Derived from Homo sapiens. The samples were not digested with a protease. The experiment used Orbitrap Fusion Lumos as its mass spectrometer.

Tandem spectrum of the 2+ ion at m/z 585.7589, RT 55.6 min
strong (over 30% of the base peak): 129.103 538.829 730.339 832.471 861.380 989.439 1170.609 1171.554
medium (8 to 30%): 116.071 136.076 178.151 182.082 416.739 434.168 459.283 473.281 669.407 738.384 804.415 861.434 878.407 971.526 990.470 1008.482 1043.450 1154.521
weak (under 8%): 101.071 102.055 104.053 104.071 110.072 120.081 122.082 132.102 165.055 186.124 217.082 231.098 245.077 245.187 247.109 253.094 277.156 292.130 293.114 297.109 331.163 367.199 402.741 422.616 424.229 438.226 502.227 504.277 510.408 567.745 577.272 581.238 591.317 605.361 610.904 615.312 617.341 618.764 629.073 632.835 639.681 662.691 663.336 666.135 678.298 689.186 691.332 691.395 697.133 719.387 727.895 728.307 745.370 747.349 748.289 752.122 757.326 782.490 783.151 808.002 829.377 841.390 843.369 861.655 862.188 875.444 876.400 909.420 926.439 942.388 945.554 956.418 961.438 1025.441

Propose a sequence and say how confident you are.
DETRIDMQY - near certain, 99%

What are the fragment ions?
imm Q: 101.07
imm E: 102.06
imm M: 104.05
imm Y: 136.08
y1: 182.08
a2: 217.08
b2: 245.08
y2-H2O: 292.13
y2-NH3: 293.11
b4: 502.23
b5: 615.31
b6: 730.34
b7-H2O: 843.37
b7: 861.38
y7-NH3: 909.42
y7: 926.44
a8: 961.44
b8: 989.44
Likely also present: KSDLFFHDY, 2+, precursor 586.27. Ions: y2 297.11, b3 331.16, y3 434.17, y4 581.24, b5 591.32, y5 728.31, b6 738.38, y6 841.39, b7 875.44, y7 956.42, b8 990.47, y8 1043.45